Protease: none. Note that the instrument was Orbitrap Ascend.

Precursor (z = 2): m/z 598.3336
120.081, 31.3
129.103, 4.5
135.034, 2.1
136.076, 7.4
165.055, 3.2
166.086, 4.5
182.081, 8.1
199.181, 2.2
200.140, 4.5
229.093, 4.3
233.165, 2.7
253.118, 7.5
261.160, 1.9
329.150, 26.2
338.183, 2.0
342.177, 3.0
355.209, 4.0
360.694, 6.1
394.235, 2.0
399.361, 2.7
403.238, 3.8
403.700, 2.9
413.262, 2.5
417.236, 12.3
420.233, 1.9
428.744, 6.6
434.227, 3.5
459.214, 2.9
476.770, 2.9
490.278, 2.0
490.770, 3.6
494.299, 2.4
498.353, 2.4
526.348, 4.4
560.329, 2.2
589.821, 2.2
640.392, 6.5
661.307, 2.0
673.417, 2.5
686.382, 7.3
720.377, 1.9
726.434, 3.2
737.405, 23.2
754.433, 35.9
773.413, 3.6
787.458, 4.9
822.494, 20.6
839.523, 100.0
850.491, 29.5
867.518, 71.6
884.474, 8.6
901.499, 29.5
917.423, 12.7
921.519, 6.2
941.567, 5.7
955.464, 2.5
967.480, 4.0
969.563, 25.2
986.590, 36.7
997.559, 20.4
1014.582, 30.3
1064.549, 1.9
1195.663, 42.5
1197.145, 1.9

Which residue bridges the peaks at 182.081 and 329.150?
The observed gap, 147.069, agrees with the residue mass of phenylalanine (F), 147.068.

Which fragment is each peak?
m/z 182.081: y(1)+ +Y
m/z 329.150: y(2)+ +F
m/z 413.262: b(3)+ +RKQ
m/z 526.348: b(4)+ +I
m/z 640.392: b(5)+ +N
m/z 754.433: b(6)+ +N
m/z 867.518: b(7)+ +I
m/z 1014.582: b(8)+ +F
m/z 737.405: b(6)-NH3+
m/z 850.491: b(7)-NH3+
m/z 997.559: b(8)-NH3+
m/z 498.353: a(4)+
m/z 726.434: a(6)+
m/z 839.523: a(7)+
m/z 986.590: a(8)+
m/z 589.821: prec-NH3++
m/z 1195.663: prec+
m/z 229.093: NN internal
m/z 233.165: IF-CO internal
m/z 261.160: IF internal
m/z 342.177: INN internal
m/z 120.081: F immonium
m/z 136.076: Y immonium

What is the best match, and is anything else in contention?
RKQINNIFY - 99%

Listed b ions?
b3, b4, b5, b6, b7 and b8.

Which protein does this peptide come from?
Serine/threonine-protein phosphatase 2A 56 kDa regulatory subunit gamma isoform (PPP2R5C, Q13362), residues 201 to 209.

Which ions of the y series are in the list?
y1 and y2.

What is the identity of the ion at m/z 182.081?
Ion y(1)+ is the peak at m/z 182.081: the last residue (Y), charge 1+.